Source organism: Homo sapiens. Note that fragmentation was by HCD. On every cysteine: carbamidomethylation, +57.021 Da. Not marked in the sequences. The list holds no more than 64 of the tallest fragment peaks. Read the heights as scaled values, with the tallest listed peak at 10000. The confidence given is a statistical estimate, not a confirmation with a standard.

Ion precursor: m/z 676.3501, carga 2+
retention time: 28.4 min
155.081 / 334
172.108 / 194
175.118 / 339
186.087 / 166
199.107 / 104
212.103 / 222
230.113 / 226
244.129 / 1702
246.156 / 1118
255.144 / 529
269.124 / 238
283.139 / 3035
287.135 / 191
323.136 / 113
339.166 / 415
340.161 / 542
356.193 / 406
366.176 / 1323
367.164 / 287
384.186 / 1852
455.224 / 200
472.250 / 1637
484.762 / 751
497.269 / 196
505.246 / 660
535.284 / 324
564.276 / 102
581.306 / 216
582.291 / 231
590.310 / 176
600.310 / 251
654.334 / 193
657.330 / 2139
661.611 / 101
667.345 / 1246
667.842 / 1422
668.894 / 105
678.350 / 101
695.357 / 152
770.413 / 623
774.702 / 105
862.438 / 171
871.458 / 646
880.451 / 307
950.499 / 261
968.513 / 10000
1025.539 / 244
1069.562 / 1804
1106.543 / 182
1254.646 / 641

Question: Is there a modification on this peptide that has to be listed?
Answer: No, none.

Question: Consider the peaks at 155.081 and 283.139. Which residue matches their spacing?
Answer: The gap is 128.058, which matches glutamine (Q), residue mass 128.059.

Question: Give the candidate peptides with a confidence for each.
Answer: PGQTPTLGQPEAR (99%)

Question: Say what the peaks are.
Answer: 968.513 = y9; 283.139 = b3; 657.330 = y6; 384.186 = b4; 1069.562 = y10; 472.250 = y4; 667.842 = precursor-17^2; 366.176 = b4-18; 667.345 = precursor-18^2; 246.156 = y2; 484.762 = y9^2; 871.458 = y8; 1254.646 = y12; 770.413 = y7; 255.144 = a3; 356.193 = a4; 175.118 = y1; 155.081 = b2; 535.284 = y10^2; 880.451 = b9; 367.164 = b4-17; 950.499 = y9-18; 600.310 = y5; 269.124 = internal-GQT-18; 582.291 = b6; 230.113 = internal-QT; 212.103 = internal-QT-18; 455.224 = y4-17; 497.269 = internal-PTLGQ; 287.135 = internal-GQT; 1106.543 = b11; 590.310 = y11-18^2; 862.438 = b9-18; 186.087 = internal-GQ; 199.107 = internal-TP; 564.276 = b6-18; 678.350 = b7-17

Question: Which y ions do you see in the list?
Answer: y1, y2, y4, y5, y6, y7, y8, y9, y10 and y12.

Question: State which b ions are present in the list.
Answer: b2, b3, b4, b6, b9 and b11.

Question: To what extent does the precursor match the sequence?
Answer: The expected m/z is 676.3519, making the error -2.6 ppm.